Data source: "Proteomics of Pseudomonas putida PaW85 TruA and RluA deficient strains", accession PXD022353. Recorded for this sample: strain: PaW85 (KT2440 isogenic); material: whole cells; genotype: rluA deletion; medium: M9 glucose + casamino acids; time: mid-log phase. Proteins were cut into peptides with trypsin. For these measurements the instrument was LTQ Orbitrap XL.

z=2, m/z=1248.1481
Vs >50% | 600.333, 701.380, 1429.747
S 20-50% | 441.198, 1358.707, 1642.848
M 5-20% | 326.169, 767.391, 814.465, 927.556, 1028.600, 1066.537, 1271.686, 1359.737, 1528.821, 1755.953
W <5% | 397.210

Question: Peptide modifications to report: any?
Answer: No, none to report.

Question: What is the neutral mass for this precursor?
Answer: 2494.282 Da, found by subtracting 1.00728 from the m/z and multiplying the difference by 2.

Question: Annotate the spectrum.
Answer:
600.333: y5
701.380: y6
814.465: y7
927.556: y8
1028.600: y9
1271.686: y11
1358.707: y12
1429.747: y13
1528.821: y14
1642.848: y15
1755.953: y16
397.210: b4
1066.537: b10
326.169: internal DLP
441.198: internal PIDD

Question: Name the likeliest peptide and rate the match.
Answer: ADLPIDDLNVASNETLITPDQLK
Match confidence: confident, 99%
Could also be: none close

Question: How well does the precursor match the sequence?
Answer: The error is +0.6 ppm, given a calculated m/z of 1248.1474.

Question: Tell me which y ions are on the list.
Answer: y5, y6, y7, y8, y9, y11, y12, y13, y14, y15 and y16.

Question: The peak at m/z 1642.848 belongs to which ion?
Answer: The peak at m/z 1642.848 is assigned to y15, which represents the last 15 residues (NVASNETLITPDQLK), charge 1+.